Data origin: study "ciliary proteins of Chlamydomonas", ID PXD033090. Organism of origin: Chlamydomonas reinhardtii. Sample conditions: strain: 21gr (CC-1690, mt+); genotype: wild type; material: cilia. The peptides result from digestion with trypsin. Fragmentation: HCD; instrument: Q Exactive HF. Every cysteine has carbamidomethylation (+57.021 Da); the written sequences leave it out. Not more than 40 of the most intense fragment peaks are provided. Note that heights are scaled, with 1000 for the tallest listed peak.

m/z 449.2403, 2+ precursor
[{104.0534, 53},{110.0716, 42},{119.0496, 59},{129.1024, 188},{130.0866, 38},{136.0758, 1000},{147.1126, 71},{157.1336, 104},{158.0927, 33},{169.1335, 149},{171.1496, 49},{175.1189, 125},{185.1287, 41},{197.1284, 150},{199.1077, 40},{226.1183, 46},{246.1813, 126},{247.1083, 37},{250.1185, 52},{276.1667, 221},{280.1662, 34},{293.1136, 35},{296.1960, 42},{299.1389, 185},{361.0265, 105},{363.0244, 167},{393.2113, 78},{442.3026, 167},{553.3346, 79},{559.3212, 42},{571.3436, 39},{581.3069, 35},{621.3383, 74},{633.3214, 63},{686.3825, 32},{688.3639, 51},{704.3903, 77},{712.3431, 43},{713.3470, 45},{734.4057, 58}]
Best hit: YYEPVVK (confidence 0.99)
Error: +1.9 ppm
Bond coverage: 5 of 6
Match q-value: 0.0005
Organism: Chlamydomonas reinhardtii
Stretches of unproven order: P4-V5
Peak labels: 147.1126 y1 | 246.1813 y2 | 442.3026 y4 | 571.3436 y5 | 734.4057 y6 | 129.1024 y1-H2O | 130.0866 y1-NH3 | 553.3346 y5-H2O | 299.1389 a2 | 169.1335 int. PV-CO | 197.1284 int. PV | 293.1136 int. YE | 296.1960 int. PVV | 136.0758 immonium Y